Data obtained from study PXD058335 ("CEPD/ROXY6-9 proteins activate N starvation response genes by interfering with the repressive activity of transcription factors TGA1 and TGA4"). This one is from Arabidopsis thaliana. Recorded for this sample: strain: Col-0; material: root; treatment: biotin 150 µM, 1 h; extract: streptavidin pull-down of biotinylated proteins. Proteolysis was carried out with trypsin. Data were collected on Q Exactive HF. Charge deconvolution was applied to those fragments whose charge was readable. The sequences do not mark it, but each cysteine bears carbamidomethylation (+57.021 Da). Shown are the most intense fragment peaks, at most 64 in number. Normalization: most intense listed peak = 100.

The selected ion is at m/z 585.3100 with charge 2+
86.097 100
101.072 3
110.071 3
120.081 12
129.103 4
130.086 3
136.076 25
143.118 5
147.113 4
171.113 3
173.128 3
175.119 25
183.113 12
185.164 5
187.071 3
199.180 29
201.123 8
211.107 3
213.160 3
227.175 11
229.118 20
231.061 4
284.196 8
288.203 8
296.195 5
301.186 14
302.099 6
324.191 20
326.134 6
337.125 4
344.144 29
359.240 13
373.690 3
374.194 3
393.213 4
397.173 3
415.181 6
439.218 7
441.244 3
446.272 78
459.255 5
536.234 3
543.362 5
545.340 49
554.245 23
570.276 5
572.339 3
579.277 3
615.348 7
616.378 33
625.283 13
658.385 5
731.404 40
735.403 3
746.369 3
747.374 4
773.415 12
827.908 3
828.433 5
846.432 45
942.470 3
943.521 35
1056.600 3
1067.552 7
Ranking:
  (pyro)-QVLDDAVSALR	0.99
Modifications: cyclisation to pyroglutamate on the N-terminus
Elemental formula: C50H84N14O18
Precursor error: -2.9 ppm
Cleavages seen: 9 of 10
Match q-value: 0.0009
Observed mass: 1168.605 Da
Residues the ladder does not order: Q1-V2
Peak annotations: {"86.097": "L/I immonium", "101.072": "Q immonium", "143.118": "int. AV-28", "171.113": "int. AV", "175.119": "y1", "183.113": "a2", "185.164": "int. VL-28", "187.071": "int. DA", "201.123": "int. LD-28", "211.107": "b2", "213.160": "int. VL", "229.118": "int. LD", "231.061": "int. DD", "288.203": "y2", "296.195": "a3", "302.099": "int. DDA", "324.191": "b3", "344.144": "int. LDD", "359.240": "y3", "415.181": "int. LDDA", "439.218": "b4", "446.272": "y4", "536.234": "b5-18", "545.340": "y5", "554.245": "b5", "616.378": "y6", "625.283": "b6", "731.404": "y7", "846.432": "y8"}